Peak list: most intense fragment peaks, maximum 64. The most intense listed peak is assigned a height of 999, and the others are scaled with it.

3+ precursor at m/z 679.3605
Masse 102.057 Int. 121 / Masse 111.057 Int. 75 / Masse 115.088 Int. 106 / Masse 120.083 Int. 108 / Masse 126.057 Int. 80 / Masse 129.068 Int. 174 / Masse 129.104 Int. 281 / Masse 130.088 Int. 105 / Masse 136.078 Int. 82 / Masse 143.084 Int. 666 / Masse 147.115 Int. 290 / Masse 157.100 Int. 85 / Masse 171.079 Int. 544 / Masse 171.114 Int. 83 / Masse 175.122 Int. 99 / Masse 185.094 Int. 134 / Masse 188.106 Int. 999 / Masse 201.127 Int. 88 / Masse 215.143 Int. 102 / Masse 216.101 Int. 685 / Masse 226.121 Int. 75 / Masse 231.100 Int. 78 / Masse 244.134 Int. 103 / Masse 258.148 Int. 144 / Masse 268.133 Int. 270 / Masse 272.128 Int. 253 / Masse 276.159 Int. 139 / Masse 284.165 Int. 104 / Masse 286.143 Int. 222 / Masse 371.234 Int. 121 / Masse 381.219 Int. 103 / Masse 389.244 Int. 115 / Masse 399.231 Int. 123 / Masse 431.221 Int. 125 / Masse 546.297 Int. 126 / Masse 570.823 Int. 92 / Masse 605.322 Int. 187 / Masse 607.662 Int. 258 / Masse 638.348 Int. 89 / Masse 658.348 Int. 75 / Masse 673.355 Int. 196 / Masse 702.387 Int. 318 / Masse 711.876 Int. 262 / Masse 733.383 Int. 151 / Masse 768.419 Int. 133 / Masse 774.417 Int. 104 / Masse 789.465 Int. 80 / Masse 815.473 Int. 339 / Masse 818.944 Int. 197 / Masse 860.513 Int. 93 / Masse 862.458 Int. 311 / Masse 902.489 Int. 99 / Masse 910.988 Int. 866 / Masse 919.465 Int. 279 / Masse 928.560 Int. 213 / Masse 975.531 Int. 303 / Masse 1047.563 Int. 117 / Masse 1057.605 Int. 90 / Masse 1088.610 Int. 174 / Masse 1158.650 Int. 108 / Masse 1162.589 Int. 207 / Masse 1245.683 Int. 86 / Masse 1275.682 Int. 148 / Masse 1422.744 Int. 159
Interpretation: NTPSTIFIDKWQSELEK
Estimated probability: 0.99
Modified residues: none
Theoretical neutral mass: 2035.0262 Da
Mass error: +16.4 ppm
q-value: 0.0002
From protein: tRNA (Adenine(22)-N(1))-methyltransferase TrmK (CKN69_09835, A0A7Z8CZ01)
Location: 183-199
Species: Carnobacterium divergens
Stretches of unproven order: N1-T2, S13-E14
Ion assignments: 102.057 [imm(E)]; 120.083 [imm(F)]; 129.104 [y1-H2O]; 130.088 [y1-NH3]; 147.115 [y1]; 157.100 [PS-CO internal]; 185.094 [PS internal]; 188.106 [a2]; 215.143 [TI internal]; 216.101 [b2]; 244.134 [DK internal]; 258.148 [y2-H2O]; 268.133 [TPS-H2O internal]; 276.159 [y2]; 286.143 [TPS internal]; 371.234 [y3-H2O]; 389.244 [y3]; 399.231 [PSTI internal]; 546.297 [PSTIF internal]; 605.322 [y5]; 607.662 [y15^3]; 638.348 [y10^2]; 673.355 [precursor-H2O^3]; 711.876 [y11^2]; 733.383 [y6]; 768.419 [y12^2]; 818.944 [y13^2]; 862.458 [y14^2]; 910.988 [y15^2]; 919.465 [y7]; 1047.563 [y8]; 1162.589 [y9]; 1275.682 [y10]; 1422.744 [y11]

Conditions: Experimental condition: material: bacterial cells; medium: meat simulation medium; time: exponential growth phase. Peptides were generated by digestion with trypsin. Fragmentation by HCD; spectra measured on Q Exactive HF-X.